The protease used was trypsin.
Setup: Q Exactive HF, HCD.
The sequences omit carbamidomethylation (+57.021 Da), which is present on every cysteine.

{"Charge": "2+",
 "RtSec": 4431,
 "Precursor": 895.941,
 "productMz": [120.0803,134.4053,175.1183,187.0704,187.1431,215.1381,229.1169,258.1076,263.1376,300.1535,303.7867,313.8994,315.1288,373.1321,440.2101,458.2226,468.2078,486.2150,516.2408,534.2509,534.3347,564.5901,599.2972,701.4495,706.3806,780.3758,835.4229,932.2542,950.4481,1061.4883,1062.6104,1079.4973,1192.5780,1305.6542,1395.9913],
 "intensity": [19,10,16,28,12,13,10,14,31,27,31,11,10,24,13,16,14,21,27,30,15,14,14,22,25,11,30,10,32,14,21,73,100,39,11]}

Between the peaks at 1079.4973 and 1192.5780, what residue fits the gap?
The gap is 113.0807, which matches leucine or isoleucine (L/I), residue mass 113.0841.

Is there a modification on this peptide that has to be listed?
None.

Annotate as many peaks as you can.
175.12 is y1 | 534.33 is y4 | 706.38 is y6 | 835.42 is y7 | 950.45 is y8 | 1079.50 is y9 | 1192.58 is y10 | 1305.65 is y11 | 187.07 is b2 | 258.11 is b3 | 373.13 is b4 | 486.22 is b5 | 599.30 is b6 | 1061.49 is y9-H2O | 468.21 is b5-H2O | 458.22 is a5 | 229.12 is int DL | 300.15 is int ADL | 120.08 is F immonium

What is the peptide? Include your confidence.
GEADLLLEDEGDFLVR
Probability: 99%
Other candidates: n/a

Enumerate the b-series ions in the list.
b2, b3, b4, b5 and b6.

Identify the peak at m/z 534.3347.
The ion y4 gives the peak at m/z 534.3347; it corresponds to the last 4 residues (FLVR), charge 1+.